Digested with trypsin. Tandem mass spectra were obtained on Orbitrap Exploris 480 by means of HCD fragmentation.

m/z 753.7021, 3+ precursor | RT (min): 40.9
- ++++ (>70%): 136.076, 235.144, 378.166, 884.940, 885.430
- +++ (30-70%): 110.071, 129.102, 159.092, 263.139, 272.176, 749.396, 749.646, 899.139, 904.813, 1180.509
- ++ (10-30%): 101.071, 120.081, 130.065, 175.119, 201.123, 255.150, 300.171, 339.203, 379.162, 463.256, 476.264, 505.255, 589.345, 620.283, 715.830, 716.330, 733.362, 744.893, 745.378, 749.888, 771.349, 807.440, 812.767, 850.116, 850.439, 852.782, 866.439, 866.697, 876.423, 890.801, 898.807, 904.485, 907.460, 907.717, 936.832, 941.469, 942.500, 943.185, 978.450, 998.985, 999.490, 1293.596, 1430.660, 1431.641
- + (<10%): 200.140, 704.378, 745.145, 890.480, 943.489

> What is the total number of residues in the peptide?
Peptide length = 19 residues.

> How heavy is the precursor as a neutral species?
First m/z − 1.00728, then × 3: 2258.084 Da.

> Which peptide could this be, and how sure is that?
YVDIPLQHISDNMLDAMQR - 99%

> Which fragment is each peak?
{"y1 +R": 175.12, "y4 +AMQ": 505.26, "y5 +D": 620.28, "y6 +L": 733.36, "y8 +NM": 978.45, "y10 +SD": 1180.51, "y11 +I": 1293.60, "y12 +H": 1430.66, "y12²⁺": 715.83, "y16²⁺": 941.47, "y17²⁺ +D": 998.99, "b2 +YV": 263.14, "b3 +D": 378.17, "y13-NH3²⁺": 771.35, "a2": 235.14, "int(IS)": 201.12, "int(PLQ)": 339.20, "int(PLQH)": 476.26, "int(PLQHI)": 589.35, "imm(Q)": 101.07, "imm(H)": 110.07, "imm(Y)": 136.08, "y12²⁺+i": 716.33, "y17²⁺+i": 999.49}

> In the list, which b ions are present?
b2 and b3.

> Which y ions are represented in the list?
y1, y4, y5, y6, y8, y10, y11, y12, y16 and y17.